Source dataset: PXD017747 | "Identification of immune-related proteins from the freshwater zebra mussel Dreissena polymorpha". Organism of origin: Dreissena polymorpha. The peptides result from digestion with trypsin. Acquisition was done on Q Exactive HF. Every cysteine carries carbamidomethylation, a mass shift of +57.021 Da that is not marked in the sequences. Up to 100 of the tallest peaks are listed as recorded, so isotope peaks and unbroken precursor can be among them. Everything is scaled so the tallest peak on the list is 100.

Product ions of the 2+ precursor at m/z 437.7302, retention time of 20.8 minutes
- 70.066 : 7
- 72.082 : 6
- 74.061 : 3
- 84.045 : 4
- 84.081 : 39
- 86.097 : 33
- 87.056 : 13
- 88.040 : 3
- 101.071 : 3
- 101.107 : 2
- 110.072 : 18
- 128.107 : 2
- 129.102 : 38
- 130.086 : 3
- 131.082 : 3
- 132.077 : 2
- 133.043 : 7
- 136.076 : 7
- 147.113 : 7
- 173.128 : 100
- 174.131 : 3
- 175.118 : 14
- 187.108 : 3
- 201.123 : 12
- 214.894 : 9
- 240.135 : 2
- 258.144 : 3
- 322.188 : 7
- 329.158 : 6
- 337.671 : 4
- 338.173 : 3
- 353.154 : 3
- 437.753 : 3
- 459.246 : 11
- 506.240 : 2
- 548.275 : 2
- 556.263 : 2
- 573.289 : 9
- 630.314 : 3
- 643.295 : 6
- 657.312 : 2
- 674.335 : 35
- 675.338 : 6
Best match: SITNHFR
Assignment confidence: confident
Monoisotopic mass: 873.4457 Da
Intensity explained: 62%
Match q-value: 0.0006
Neutral mass: 873.446 Da
Order taken from the database: S1-I2
Peak labels: a2 = 173.128, y5 = 674.335, immonium L/I = 86.097, immonium H = 110.072, y1 = 175.118, immonium N = 87.056, b2 = 201.123, y3 = 459.246, y4 = 573.289, y2 = 322.188, y5-17^2 = 329.158, y5+i = 675.338, y5^2 = 337.671, int(TNH) = 353.154, immonium T = 74.061, a2+i = 174.131, y4-17 = 556.263, y5-17 = 657.312